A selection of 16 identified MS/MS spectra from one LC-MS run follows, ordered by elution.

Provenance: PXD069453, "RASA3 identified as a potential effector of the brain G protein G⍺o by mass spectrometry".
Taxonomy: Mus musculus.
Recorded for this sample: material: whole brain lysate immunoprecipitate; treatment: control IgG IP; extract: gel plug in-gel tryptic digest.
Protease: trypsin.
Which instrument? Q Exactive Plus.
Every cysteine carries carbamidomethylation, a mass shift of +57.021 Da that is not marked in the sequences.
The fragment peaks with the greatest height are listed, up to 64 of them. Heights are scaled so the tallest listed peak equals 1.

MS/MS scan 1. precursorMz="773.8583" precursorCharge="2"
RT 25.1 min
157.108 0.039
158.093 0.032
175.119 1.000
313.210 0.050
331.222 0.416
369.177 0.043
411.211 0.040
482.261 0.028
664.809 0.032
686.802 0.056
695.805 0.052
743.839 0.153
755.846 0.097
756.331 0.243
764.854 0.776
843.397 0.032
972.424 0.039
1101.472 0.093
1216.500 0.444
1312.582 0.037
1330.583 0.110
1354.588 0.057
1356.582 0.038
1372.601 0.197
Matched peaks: 175.12 -> y1; 331.22 -> y2; 843.40 -> b7; 972.42 -> b8; 1101.47 -> b9; 1216.50 -> b10; 1372.60 -> b11; 686.80 -> b11^2; 157.11 -> y1-H2O; 158.09 -> y1-NH3; 313.21 -> y2-H2O; 664.81 -> y10-H2O^2; 1354.59 -> b11-H2O; 764.85 -> prec-H2O^2
First choice: AEEERVEEEDRR (0.90)
Formula: C60H99N21O27

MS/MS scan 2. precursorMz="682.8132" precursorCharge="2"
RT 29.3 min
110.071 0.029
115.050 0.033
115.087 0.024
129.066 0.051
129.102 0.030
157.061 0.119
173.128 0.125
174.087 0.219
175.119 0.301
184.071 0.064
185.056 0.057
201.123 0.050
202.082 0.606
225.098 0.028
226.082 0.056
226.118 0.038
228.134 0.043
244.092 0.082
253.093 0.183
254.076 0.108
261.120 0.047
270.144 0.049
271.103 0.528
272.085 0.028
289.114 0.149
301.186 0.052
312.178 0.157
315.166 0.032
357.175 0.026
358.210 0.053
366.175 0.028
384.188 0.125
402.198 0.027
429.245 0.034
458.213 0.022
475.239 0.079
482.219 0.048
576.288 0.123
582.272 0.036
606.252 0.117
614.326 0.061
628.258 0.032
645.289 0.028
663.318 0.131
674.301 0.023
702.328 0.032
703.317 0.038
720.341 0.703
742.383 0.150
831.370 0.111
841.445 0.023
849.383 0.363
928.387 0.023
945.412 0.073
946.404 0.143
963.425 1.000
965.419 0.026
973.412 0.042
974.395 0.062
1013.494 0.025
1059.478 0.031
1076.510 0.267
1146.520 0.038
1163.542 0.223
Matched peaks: 175.12 -> y1; 312.18 -> y2; 475.24 -> y3; 576.29 -> y4; 663.32 -> y5; 720.34 -> y6; 849.38 -> y7; 963.43 -> y8; 482.22 -> y8^2; 1076.51 -> y9; 1163.54 -> y10; 582.27 -> y10^2; 202.08 -> b2; 289.11 -> b3; 402.20 -> b4; 645.29 -> b6; 458.21 -> y3-NH3; 702.33 -> y6-H2O; 703.32 -> y6-NH3; 831.37 -> y7-H2O; 945.41 -> y8-H2O; 946.40 -> y8-NH3; 1059.48 -> y9-NH3; 1146.52 -> y10-NH3; 184.07 -> b2-H2O; 185.06 -> b2-NH3; 271.10 -> b3-H2O; 272.09 -> b3-NH3; 384.19 -> b4-H2O; 628.26 -> b6-NH3; 174.09 -> a2; 261.12 -> a3; 674.30 -> prec-NH3^2; 173.13 -> int. SI-CO; 201.12 -> int. SI; 226.08 -> int. NE-H2O; 228.13 -> int. IN; 244.09 -> int. NE; 315.17 -> int. SIN; 357.18 -> int. INE; 110.07 -> imm H
First choice: NSSINEGSTYHR (0.99)
Formula: C55H85N19O22

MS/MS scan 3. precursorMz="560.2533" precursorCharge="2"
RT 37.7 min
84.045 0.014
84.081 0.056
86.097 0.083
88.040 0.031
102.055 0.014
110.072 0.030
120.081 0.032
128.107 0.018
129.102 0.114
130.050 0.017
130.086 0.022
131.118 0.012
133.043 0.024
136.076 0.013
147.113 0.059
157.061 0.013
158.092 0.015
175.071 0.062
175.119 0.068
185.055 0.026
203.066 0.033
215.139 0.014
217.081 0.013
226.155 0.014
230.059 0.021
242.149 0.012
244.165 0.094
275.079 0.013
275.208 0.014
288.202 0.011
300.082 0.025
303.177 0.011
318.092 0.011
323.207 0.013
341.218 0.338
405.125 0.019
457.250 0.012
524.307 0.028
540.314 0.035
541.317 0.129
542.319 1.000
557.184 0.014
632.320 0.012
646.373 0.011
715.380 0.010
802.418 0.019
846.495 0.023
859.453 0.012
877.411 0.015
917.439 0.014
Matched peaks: 147.11 -> y1; 244.17 -> y2; 341.22 -> y3; 715.38 -> y6; 802.42 -> y7; 917.44 -> y8; 203.07 -> b2; 318.09 -> b3; 405.13 -> b4; 129.10 -> y1-H2O; 130.09 -> y1-NH3; 226.16 -> y2-H2O; 323.21 -> y3-H2O; 185.06 -> b2-H2O; 300.08 -> b3-H2O; 88.04 -> a1; 175.07 -> a2; 84.08 -> imm K-NH3; 86.10 -> imm L/I; 133.04 -> imm C(cam)
First choice: DSDSCTIPPK (0.99)
Formula: C45H74N12O19S

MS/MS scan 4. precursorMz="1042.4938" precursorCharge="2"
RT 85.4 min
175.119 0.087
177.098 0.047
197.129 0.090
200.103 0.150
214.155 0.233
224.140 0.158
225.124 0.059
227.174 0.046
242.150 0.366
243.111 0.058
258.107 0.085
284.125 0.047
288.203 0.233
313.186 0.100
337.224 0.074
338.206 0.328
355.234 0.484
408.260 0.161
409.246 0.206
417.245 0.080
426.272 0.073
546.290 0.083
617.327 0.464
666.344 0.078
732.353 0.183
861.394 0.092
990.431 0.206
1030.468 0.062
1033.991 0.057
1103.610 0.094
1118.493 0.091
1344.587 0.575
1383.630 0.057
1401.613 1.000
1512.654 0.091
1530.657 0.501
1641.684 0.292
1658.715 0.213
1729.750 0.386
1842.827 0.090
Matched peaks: 175.12 -> y1; 288.20 -> y2; 417.25 -> y3; 546.29 -> y4; 617.33 -> y5; 732.35 -> y6; 861.39 -> y7; 990.43 -> y8; 1118.49 -> y9; 1344.59 -> y11; 1401.61 -> y12; 1530.66 -> y13; 1658.72 -> y14; 1729.75 -> y15; 1842.83 -> y16; 242.15 -> b2; 355.23 -> b3; 426.27 -> b4; 1512.65 -> y13-H2O; 1641.68 -> y14-NH3; 224.14 -> b2-H2O; 225.12 -> b2-NH3; 337.22 -> b3-H2O; 338.21 -> b3-NH3; 408.26 -> b4-H2O; 409.25 -> b4-NH3; 666.34 -> b6-NH3; 214.16 -> a2; 200.10 -> int. AQ; 227.17 -> int. LL; 258.11 -> int. QE; 284.13 -> int. EGP; 313.19 -> int. LAQ
First choice: QLLAQEGPEQEEDAEELR (0.99)
Formula: C86H138N24O36

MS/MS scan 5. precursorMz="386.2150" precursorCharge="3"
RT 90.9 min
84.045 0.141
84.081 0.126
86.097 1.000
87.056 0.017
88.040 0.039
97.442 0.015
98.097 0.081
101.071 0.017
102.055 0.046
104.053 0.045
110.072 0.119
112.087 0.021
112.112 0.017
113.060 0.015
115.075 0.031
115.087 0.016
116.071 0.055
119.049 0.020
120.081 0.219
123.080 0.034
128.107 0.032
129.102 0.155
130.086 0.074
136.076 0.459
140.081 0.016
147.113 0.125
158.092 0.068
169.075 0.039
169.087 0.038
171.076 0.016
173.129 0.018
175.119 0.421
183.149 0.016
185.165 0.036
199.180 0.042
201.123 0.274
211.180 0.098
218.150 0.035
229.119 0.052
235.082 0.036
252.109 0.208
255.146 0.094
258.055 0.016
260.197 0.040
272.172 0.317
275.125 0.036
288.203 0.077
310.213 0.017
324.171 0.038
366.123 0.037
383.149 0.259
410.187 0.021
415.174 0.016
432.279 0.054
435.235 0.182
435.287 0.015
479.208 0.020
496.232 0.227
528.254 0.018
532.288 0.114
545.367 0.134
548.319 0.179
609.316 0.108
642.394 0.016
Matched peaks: 175.12 -> y1; 272.17 -> y2; 435.24 -> y3; 548.32 -> y4; 252.11 -> b2; 383.15 -> b3; 496.23 -> b4; 609.32 -> b5; 158.09 -> y1-NH3; 255.15 -> y2-NH3; 235.08 -> b2-NH3; 366.12 -> b3-NH3; 479.21 -> b4-NH3; 87.06 -> a1; 86.10 -> imm L/I; 104.05 -> imm M; 110.07 -> imm H; 112.09 -> imm R-NH3; 136.08 -> imm Y
First choice: NHMLLLYPR (0.99)
Formula: C53H85N15O12S

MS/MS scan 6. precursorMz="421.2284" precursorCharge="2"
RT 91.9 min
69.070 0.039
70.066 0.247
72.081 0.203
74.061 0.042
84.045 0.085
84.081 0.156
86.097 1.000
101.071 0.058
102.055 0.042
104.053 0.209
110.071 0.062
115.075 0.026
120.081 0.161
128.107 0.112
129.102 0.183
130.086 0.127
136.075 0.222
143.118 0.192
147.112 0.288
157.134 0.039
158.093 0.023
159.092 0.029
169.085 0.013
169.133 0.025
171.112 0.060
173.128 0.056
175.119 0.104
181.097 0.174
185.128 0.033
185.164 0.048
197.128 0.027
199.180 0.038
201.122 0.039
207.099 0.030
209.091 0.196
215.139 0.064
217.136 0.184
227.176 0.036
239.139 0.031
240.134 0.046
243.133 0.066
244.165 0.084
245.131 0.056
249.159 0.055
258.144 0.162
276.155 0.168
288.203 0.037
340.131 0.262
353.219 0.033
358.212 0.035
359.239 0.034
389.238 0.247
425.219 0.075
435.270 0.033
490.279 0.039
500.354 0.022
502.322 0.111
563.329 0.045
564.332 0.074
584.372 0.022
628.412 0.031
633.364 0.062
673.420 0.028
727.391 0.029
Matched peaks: 147.11 -> y1; 276.16 -> y2; 389.24 -> y3; 502.32 -> y4; 633.36 -> y5; 209.09 -> b2; 340.13 -> b3; 129.10 -> y1-H2O; 130.09 -> y1-NH3; 258.14 -> y2-H2O; 84.05 -> a1; 181.10 -> a2; 199.18 -> int. IL-CO; 215.14 -> int. LE-CO; 217.14 -> int. MI-CO; 227.18 -> int. IL; 243.13 -> int. LE; 245.13 -> int. MI; 358.21 -> int. MIL; 70.07 -> imm P; 84.08 -> imm K-NH3; 86.10 -> imm L/I; 101.07 -> imm Q; 102.06 -> imm E; 104.05 -> imm M
First choice: [-17.0265]-QPMILEK (0.99)
Formula: C38H64N8O11S

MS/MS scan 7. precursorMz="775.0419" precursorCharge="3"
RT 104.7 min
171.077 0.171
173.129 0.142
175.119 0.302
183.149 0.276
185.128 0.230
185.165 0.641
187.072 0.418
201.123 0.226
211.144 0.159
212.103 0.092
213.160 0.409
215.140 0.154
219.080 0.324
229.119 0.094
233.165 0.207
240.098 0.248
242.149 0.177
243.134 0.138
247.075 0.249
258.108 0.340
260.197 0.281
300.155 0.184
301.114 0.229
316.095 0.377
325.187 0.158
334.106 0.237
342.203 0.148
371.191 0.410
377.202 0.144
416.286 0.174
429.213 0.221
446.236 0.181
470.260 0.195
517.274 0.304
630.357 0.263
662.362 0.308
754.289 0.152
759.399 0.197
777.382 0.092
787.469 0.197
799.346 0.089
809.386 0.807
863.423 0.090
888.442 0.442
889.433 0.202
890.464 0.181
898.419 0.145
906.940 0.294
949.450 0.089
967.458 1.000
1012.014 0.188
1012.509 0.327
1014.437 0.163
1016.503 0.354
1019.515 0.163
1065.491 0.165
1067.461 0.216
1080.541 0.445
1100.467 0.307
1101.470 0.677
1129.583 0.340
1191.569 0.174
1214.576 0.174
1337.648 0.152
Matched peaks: 260.20 -> y2; 416.29 -> y4; 787.47 -> y8; 863.42 -> y16^2; 906.94 -> y17^2; 1012.01 -> y19^2; 187.07 -> b2; 301.11 -> b3; 898.42 -> y17-NH3^2; 1012.51 -> y19^2 iso1
First choice: GENPLSDEQSNHDINSVAGVLK (0.90)
Formula: C96H155N29O38

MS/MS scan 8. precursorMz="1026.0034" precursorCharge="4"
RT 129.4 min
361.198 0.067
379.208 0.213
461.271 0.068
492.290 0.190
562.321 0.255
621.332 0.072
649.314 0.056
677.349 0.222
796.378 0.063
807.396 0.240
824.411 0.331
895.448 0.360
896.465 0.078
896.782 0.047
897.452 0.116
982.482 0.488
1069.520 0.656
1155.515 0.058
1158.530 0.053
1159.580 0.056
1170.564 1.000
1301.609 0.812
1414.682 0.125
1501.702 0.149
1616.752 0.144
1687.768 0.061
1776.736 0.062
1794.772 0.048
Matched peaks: 461.27 -> y4; 562.32 -> y5; 677.35 -> y6; 824.41 -> y7; 895.45 -> y8; 982.48 -> y9; 1069.52 -> y10; 1170.56 -> y11; 1301.61 -> y12; 1414.68 -> y13; 1501.70 -> y14; 1616.75 -> y15; 1687.77 -> y16; 379.21 -> b3; 492.29 -> b4; 621.33 -> b5; 807.40 -> b7; 361.20 -> b3-H2O
First choice: HQLLEADISAHEDRLKDLNSQADSLMTSSAFDTSQVK (0.90)
Formula: C172H278N50O64S

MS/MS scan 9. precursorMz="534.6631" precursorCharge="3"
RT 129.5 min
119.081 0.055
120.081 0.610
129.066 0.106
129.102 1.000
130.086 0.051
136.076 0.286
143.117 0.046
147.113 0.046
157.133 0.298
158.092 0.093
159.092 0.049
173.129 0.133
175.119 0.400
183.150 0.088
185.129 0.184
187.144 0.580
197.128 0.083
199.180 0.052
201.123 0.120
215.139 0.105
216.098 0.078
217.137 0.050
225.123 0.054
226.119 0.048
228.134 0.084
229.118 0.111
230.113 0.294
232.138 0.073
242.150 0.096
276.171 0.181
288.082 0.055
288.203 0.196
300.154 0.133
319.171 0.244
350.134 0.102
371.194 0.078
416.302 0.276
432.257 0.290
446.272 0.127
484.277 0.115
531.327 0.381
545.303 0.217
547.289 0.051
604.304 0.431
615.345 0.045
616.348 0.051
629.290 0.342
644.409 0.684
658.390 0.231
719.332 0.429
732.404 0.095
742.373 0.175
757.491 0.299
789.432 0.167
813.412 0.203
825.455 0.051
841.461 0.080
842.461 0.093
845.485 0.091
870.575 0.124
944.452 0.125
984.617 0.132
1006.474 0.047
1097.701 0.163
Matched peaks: 175.12 -> y1; 288.20 -> y2; 416.30 -> y3; 531.33 -> y4; 644.41 -> y5; 757.49 -> y6; 870.58 -> y7; 984.62 -> y8; 1097.70 -> y9; 276.17 -> b2; 732.40 -> b6; 845.49 -> b7; 158.09 -> y1-NH3; 120.08 -> imm F
First choice: FKTQLNLLLDKLR (0.99)
Formula: C74H128N20O19
Likely interfering peptide: LAVEALSSLDGDLSGR (3+, m/z 534.95): 185.13 -> b2; 232.14 -> y2; 319.17 -> y3; 432.26 -> y4; 484.28 -> b5; 604.30 -> y6; 719.33 -> y7; 1006.47 -> y10

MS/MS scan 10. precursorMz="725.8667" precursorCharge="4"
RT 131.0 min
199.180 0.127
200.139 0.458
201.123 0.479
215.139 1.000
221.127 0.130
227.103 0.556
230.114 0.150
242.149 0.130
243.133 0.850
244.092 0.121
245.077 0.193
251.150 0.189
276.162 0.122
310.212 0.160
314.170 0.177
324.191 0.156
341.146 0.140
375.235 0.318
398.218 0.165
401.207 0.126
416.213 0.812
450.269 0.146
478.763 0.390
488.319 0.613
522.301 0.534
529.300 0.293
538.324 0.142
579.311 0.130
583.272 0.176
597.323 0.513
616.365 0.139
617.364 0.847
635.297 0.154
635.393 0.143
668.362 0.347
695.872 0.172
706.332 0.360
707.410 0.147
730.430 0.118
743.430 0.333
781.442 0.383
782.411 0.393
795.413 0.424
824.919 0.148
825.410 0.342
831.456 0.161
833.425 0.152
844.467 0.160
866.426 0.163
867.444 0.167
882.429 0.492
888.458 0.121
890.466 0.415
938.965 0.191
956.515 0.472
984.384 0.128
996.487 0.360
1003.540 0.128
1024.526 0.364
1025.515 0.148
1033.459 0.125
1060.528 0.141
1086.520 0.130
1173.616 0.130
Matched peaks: 276.16 -> y2; 375.24 -> y3; 488.32 -> y4; 617.36 -> y5; 695.87 -> y11^2; 824.92 -> y13^2; 882.43 -> y14^2; 938.97 -> y15^2; 996.49 -> y16^2; 1060.53 -> y17^2; 243.13 -> b2; 314.17 -> b3; 668.36 -> b6; 781.44 -> b7; 1024.53 -> b9; 215.14 -> a2; 583.27 -> int. PELQD
First choice: LEAKPELQDLDEEFRENNIEIVTR (0.90)
Formula: C125H202N34O45

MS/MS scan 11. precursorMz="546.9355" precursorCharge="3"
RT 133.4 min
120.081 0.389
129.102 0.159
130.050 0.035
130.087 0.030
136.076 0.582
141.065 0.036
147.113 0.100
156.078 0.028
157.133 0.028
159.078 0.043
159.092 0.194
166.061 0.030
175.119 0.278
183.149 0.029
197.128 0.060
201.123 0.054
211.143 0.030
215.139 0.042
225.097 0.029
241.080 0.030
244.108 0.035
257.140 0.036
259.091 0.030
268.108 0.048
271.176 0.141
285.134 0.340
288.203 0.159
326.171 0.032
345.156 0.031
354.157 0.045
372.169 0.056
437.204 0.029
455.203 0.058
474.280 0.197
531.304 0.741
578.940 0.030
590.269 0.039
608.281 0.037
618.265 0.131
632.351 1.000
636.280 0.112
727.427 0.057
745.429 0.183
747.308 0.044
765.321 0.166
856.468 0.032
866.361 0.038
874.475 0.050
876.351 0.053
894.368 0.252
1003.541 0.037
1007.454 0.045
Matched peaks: 175.12 -> y1; 288.20 -> y2; 474.28 -> y3; 531.30 -> y4; 632.35 -> y5; 745.43 -> y6; 874.48 -> y7; 285.13 -> b2; 372.17 -> b3; 636.28 -> b5; 765.32 -> b6; 894.37 -> b7; 1007.45 -> b8; 271.18 -> y2-NH3; 727.43 -> y6-H2O; 856.47 -> y7-H2O; 354.16 -> b3-H2O; 455.20 -> b4-H2O; 618.27 -> b5-H2O; 747.31 -> b6-H2O; 876.35 -> b7-H2O; 257.14 -> a2; 608.28 -> a5; 141.07 -> int. TG-H2O; 159.08 -> int. TG; 197.13 -> int. LT-H2O; 215.14 -> int. LT; 225.10 -> int. HS; 241.08 -> int. EE-H2O; 244.11 -> int. GW; 259.09 -> int. EE; 345.16 -> int. TGW; 120.08 -> imm F; 136.08 -> imm Y; 159.09 -> imm W
First choice: FHSTYEELTGWLR (0.99)
Formula: C76H107N19O22

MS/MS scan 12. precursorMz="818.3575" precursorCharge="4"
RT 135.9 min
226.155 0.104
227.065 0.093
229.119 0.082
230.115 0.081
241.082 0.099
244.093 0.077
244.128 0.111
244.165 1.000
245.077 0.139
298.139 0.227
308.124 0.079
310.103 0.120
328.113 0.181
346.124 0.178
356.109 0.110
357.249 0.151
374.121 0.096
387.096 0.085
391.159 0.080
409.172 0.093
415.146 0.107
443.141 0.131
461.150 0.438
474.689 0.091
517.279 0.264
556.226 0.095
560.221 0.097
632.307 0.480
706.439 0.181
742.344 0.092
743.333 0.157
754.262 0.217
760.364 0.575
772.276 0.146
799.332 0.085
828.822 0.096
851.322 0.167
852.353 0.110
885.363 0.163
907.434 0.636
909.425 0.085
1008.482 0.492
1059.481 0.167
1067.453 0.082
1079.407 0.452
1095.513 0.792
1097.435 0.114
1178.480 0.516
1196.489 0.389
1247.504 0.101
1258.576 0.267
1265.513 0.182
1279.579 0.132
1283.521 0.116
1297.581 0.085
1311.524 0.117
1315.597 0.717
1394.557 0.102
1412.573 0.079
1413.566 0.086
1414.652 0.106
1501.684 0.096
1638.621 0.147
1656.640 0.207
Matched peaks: 244.17 -> y2; 357.25 -> y3; 517.28 -> y4; 632.31 -> y5; 760.36 -> y6; 907.43 -> y7; 1008.48 -> y8; 1095.51 -> y9; 1258.58 -> y10; 1315.60 -> y11; 346.12 -> b3; 772.28 -> b7; 1196.49 -> b11; 1283.52 -> b12; 1412.57 -> b13; 1656.64 -> b15; 828.82 -> b15^2; 885.36 -> b16^2; 226.16 -> y2-H2O; 743.33 -> y6-NH3; 1297.58 -> y11-H2O; 328.11 -> b3-H2O; 415.15 -> b4-H2O; 754.26 -> b7-H2O; 851.32 -> b8-H2O; 474.69 -> b9-H2O^2; 1079.41 -> b10-H2O; 1178.48 -> b11-H2O; 1265.51 -> b12-H2O; 1394.56 -> b13-H2O; 1638.62 -> b15-H2O; 227.07 -> int. ED-H2O; 229.12 -> int. DI; 244.09 -> int. QD; 244.13 -> int. SVG; 245.08 -> int. ED; 308.12 -> int. GYS; 356.11 -> int. EED-H2O; 374.12 -> int. EED; 391.16 -> int. FQD; 409.17 -> int. GYST; 461.15 -> int. SEED; 1413.57 -> b13 iso1
First choice: ESESSDHPPMVSEEDISVGYSTFQDCLPK (0.99)
Formula: C138H208N34O54S2

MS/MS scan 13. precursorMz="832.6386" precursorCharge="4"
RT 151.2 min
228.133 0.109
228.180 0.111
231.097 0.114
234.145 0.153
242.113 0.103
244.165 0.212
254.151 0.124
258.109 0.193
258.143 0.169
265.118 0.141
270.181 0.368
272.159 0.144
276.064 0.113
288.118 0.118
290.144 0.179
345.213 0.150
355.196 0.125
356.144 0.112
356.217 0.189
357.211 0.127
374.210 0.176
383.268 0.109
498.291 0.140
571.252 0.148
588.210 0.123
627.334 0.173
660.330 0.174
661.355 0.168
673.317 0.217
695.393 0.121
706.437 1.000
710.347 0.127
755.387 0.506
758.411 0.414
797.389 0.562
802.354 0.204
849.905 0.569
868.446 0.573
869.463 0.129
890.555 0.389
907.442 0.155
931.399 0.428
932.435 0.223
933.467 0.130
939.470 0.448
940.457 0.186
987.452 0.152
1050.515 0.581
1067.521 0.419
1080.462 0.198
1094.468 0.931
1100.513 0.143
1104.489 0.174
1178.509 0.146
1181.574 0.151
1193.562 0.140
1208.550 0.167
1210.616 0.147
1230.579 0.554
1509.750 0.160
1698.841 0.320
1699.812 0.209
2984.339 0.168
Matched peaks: 290.14 -> y2; 660.33 -> y5; 797.39 -> y6; 939.47 -> y8; 1067.52 -> y9; 1230.58 -> y10; 849.91 -> y14^2; 1080.46 -> y18^2; 356.22 -> b3; 498.29 -> b5; 627.33 -> b6; 755.39 -> b7; 288.12 -> int. TGE; 356.14 -> int. PEE
First choice: LLEAAEQLAQTGECDPEEIYQAAHQLEDR (0.90)
Formula: C140H219N39O53S

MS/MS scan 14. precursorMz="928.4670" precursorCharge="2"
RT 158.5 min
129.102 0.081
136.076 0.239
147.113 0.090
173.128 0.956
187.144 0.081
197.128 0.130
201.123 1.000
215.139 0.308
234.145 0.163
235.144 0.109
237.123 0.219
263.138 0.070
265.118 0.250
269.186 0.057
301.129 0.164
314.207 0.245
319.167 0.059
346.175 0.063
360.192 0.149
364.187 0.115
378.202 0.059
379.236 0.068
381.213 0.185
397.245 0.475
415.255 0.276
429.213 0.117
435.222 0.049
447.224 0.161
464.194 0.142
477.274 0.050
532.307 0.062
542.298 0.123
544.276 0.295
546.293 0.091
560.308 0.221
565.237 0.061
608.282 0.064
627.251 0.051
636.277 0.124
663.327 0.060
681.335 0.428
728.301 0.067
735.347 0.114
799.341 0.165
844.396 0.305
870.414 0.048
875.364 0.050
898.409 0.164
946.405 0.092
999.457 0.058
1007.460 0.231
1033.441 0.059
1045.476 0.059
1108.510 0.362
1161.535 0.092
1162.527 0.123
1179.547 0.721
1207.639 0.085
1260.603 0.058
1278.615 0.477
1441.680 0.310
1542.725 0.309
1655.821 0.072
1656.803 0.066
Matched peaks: 147.11 -> y1; 234.15 -> y2; 381.21 -> y3; 544.28 -> y4; 681.34 -> y5; 844.40 -> y6; 1007.46 -> y7; 1108.51 -> y8; 1179.55 -> y9; 1278.62 -> y10; 1441.68 -> y11; 1542.73 -> y12; 1655.82 -> y13; 201.12 -> b2; 314.21 -> b3; 415.26 -> b4; 129.10 -> y1-H2O; 364.19 -> y3-NH3; 663.33 -> y5-H2O; 1161.54 -> y9-H2O; 1162.53 -> y9-NH3; 1260.60 -> y10-H2O; 397.25 -> b4-H2O; 560.31 -> b5-H2O; 173.13 -> a2; 187.14 -> int. IT-CO; 197.13 -> int. IT-H2O; 215.14 -> int. IT; 235.14 -> int. YV-CO; 237.12 -> int. TY-CO; 263.14 -> int. YV; 265.12 -> int. TY; 301.13 -> int. YH; 360.19 -> int. ITY-H2O; 378.20 -> int. ITY; 435.22 -> int. TYVA; 464.19 -> int. YYH; 477.27 -> int. ITYV; 565.24 -> int. TYYH; 627.25 -> int. YYHY; 136.08 -> imm Y
First choice: SIITYVATYYHYFSK (0.99)
Formula: C91H126N18O24

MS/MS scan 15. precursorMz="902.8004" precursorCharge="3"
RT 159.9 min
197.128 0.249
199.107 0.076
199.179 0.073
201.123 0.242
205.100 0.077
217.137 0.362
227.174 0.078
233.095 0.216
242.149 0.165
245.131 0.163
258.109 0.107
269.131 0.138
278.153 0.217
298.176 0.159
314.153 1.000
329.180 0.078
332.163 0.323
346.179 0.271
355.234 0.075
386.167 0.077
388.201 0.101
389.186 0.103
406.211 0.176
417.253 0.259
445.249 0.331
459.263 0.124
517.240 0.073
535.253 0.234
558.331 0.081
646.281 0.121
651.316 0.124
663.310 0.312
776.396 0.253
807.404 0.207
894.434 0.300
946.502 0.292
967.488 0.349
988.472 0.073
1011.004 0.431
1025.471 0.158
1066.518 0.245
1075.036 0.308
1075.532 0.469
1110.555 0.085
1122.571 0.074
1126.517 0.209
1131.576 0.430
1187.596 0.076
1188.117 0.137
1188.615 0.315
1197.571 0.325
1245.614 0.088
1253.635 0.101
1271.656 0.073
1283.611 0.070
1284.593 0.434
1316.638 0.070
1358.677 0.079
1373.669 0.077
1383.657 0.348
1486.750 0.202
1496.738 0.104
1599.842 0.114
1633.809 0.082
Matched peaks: 278.15 -> y2; 406.21 -> y3; 535.25 -> y4; 663.31 -> y5; 776.40 -> y6; 946.50 -> y8; 967.49 -> y16^2; 1011.00 -> y17^2; 1075.04 -> y18^2; 1131.58 -> y19^2; 1188.12 -> y20^2; 1253.64 -> y21^2; 201.12 -> b2; 332.16 -> b3; 445.25 -> b4; 558.33 -> b5; 388.20 -> y3-H2O; 389.19 -> y3-NH3; 517.24 -> y4-H2O; 646.28 -> y5-NH3; 1066.52 -> y18-NH3^2; 1122.57 -> y19-H2O^2; 314.15 -> b3-H2O; 417.25 -> a4; 199.18 -> int. IL-CO; 205.10 -> int. TM-CO; 217.14 -> int. MI-CO; 227.17 -> int. IL; 233.10 -> int. TM; 242.15 -> int. LQ; 245.13 -> int. MI; 258.11 -> int. QE; 329.18 -> int. LQS; 346.18 -> int. TMI; 355.23 -> int. ILQ; 386.17 -> int. QEQ; 459.26 -> int. TMIL; 1075.53 -> y18^2 iso1; 1188.62 -> y20^2 iso1
First choice: VTMILQSPSFREELEGLIQEQMK (0.99)
Formula: C118H196N30O38S2

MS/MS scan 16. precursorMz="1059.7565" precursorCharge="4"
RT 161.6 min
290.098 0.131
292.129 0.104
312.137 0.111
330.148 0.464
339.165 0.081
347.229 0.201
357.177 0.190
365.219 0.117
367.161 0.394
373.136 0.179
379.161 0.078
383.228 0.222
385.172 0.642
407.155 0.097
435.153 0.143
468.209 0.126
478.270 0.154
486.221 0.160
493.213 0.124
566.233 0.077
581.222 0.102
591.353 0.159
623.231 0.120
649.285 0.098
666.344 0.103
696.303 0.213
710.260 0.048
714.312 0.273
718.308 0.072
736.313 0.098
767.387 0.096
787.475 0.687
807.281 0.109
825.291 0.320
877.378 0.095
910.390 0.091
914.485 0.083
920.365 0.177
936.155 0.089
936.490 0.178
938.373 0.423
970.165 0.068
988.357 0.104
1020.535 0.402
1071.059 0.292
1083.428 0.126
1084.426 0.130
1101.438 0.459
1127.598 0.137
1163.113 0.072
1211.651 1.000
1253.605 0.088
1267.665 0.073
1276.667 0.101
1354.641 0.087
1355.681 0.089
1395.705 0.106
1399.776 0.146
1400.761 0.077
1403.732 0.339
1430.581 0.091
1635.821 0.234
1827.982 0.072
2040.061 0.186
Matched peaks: 347.23 -> y3; 478.27 -> y4; 591.35 -> y5; 787.48 -> y7; 1399.78 -> y13; 1827.98 -> y16; 914.49 -> y16^2; 2040.06 -> y18; 1020.54 -> y18^2; 1071.06 -> y19^2; 1127.60 -> y20^2; 1163.11 -> y21^2; 1211.65 -> y22^2; 1403.73 -> y26^2; 936.16 -> y26^3; 290.10 -> b3; 581.22 -> b5; 710.26 -> b6; 825.29 -> b7; 938.37 -> b8; 1101.44 -> b9; 1430.58 -> b12; 1267.67 -> y23-NH3^2; 435.15 -> b4-H2O; 807.28 -> b7-H2O; 920.37 -> b8-H2O; 1083.43 -> b9-H2O; 292.13 -> int. YQ; 312.14 -> int. PMT-H2O; 330.15 -> int. PMT; 357.18 -> int. TPGT; 373.14 -> int. QED; 379.16 -> int. SYQ; 383.23 -> int. PALT; 385.17 -> int. PGTE; 486.22 -> int. QEDI; 493.21 -> int. YPMT; 936.49 -> y26^3 iso1; 1084.43 -> b9-H2O iso1
First choice: SDSYQEDIYPMTPGTEPALTPDEWLGGINRDPVLMSLK (0.90)
Formula: C187H287N45O63S2